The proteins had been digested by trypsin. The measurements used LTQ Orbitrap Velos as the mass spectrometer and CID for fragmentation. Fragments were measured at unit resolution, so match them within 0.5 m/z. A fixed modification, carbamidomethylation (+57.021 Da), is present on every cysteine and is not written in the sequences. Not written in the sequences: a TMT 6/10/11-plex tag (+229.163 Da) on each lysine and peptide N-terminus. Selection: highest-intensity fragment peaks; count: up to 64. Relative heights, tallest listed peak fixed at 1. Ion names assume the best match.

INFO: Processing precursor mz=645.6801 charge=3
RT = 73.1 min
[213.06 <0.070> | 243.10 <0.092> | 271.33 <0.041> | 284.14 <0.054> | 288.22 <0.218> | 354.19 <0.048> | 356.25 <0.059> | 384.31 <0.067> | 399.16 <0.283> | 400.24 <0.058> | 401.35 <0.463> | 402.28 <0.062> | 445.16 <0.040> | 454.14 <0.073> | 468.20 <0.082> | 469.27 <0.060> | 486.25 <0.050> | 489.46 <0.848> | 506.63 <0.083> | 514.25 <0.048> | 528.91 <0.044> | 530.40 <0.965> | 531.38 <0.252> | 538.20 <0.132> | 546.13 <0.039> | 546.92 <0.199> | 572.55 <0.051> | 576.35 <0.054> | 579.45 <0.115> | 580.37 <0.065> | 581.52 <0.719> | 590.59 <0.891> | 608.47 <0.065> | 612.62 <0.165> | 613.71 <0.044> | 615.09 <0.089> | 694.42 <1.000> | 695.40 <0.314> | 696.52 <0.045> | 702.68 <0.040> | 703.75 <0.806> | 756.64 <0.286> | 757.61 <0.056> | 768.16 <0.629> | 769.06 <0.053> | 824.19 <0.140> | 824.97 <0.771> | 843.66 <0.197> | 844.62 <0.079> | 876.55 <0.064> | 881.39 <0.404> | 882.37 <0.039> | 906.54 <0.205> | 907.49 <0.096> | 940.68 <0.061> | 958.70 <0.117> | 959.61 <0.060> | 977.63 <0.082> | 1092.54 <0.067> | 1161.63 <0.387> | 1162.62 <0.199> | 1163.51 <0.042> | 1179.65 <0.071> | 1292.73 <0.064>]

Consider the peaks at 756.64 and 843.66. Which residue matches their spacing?
For a gap of 87.02, the match is serine (S), with residue mass 87.03.

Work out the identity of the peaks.
694.42: b4+, 530.40: y4+, 590.59: b9++, 489.46: b7++, 703.75: b11++, 581.52: b9-H2O++, 768.16: b12++, 401.35: y3+, 881.39: b14++, 1161.63: b9-H2O+, 695.40: b4+ 13C, 756.64: y6+, 531.38: y4+ 13C, 288.22: y2+, 906.54: b6+, 546.92: b8++, 1162.62: b9-H2O+ 13C, 843.66: y7+, 612.62: y11-H2O++, 958.70: y8+, 579.45: b3+, 907.49: b6+ 13C, 506.63: y9-H2O++, 977.63: b7+, 844.62: y7+ 13C, 1179.65: b9+, 1092.54: b8+, 384.31: y3-NH3+, 1292.73: b10+, 402.28: y3+ 13C, 940.68: y8-H2O+, 757.61: y6+ 13C, 271.33: y2-NH3+

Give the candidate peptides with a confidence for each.
  FTTDPDADSLIELLR - high